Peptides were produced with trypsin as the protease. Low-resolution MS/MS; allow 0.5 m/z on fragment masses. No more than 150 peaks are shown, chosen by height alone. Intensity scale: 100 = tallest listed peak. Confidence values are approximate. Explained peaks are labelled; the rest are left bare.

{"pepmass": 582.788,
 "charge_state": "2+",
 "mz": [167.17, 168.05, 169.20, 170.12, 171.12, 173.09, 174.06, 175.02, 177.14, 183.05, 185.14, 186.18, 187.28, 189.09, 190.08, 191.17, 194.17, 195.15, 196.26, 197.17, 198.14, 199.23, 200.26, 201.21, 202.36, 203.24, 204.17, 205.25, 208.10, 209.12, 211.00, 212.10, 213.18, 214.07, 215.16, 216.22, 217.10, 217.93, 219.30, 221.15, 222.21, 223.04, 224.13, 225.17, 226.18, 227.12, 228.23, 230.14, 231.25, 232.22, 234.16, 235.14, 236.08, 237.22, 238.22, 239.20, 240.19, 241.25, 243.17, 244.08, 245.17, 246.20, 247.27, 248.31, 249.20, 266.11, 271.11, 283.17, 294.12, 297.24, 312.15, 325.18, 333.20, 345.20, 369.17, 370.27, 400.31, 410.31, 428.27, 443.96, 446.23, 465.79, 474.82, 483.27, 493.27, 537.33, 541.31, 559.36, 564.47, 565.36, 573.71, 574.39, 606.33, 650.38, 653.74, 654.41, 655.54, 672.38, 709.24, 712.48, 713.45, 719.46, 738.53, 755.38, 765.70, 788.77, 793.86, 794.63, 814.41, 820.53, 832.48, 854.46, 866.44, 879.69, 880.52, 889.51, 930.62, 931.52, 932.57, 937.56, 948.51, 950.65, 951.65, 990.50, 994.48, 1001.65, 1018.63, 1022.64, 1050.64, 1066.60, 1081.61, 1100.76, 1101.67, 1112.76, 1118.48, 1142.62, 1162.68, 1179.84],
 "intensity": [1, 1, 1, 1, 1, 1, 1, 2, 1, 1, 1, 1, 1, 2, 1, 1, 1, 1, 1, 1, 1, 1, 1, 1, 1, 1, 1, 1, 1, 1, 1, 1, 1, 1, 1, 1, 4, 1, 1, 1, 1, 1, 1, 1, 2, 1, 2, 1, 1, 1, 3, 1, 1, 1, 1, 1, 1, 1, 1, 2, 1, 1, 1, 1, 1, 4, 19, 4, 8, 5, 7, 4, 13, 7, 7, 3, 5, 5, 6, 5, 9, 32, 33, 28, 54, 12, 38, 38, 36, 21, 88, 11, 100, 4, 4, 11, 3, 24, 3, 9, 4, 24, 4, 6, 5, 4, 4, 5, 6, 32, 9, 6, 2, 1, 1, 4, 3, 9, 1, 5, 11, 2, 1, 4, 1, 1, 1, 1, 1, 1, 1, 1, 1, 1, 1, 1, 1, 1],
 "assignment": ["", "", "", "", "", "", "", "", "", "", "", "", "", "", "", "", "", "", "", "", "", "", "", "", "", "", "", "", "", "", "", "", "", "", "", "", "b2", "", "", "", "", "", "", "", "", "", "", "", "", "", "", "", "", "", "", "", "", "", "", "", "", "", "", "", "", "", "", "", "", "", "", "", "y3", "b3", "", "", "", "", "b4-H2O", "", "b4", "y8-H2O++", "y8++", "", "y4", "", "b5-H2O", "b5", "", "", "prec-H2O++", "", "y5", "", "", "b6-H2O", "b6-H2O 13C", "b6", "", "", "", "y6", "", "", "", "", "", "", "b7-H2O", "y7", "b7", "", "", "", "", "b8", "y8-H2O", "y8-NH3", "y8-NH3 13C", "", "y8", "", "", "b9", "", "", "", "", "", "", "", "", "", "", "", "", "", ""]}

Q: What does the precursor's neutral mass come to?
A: 1163.561 Da, found by subtracting 1.00728 from the m/z and multiplying the difference by 2.

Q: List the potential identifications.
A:
1. SEQTLIC(cam)GTR - confident

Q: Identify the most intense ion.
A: The ion at m/z 606.33 is y5, corresponding to the last 5 residues (ICGTR), charge 1+.

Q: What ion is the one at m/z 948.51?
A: The annotation at m/z 948.51 is y8, which stands for the last 8 residues (QTLICGTR), charge 1+.

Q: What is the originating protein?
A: UDP-glucose 4-epimerase (capE, A0A0H3K6B9), residues 154 to 163.